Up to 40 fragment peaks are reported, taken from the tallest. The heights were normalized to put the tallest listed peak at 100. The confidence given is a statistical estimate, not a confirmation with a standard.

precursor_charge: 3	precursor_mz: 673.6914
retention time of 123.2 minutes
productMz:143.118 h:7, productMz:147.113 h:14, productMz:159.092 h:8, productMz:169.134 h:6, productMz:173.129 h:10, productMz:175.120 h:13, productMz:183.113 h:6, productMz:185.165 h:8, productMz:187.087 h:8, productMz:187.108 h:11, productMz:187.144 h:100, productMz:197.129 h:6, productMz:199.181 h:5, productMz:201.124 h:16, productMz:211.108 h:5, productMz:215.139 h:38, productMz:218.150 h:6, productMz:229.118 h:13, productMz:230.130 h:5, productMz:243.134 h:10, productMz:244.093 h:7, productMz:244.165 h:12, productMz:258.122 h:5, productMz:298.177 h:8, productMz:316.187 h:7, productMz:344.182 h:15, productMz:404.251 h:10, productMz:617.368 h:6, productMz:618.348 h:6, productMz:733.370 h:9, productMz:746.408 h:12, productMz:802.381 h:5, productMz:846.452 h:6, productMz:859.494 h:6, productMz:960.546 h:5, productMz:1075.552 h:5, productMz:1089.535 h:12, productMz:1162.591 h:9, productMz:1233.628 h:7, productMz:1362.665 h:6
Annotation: 147.113 y1 +K; 218.150 y2 +A; 404.251 y3 +K[Carboxymethyl]; 617.368 y5 +NV; 746.408 y6 +E; 859.494 y7 +I; 960.546 y8 +T; 1075.552 y9 +D; 1162.591 y10 +S; 1233.628 y11 +A; 1362.665 y12 +E; 215.139 b2 +TI; 316.187 b3 +T; 201.124 y2-NH3; 197.129 b2-H2O; 298.177 b3-H2O; 187.144 a2; 211.108 EV-H2O internal; 229.118 EV internal; 243.134 LE internal; 244.093 EN internal; 344.182 TLE internal
First choice: TITLEVEASDTIENVK[Carboxymethyl]AK
Confidence in the match: favoured, 75%
Other possibilities: other [outside chance, 25%]
Precursor neutral mass: 2018.052 Da

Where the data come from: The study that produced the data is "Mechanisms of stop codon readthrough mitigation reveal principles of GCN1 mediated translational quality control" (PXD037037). Species listed for the study: Caenorhabditis elegans and Homo sapiens. The protein sample was treated with trypsin for digestion. The fragmentation method was HCD, and the measurements were made on Q Exactive HF.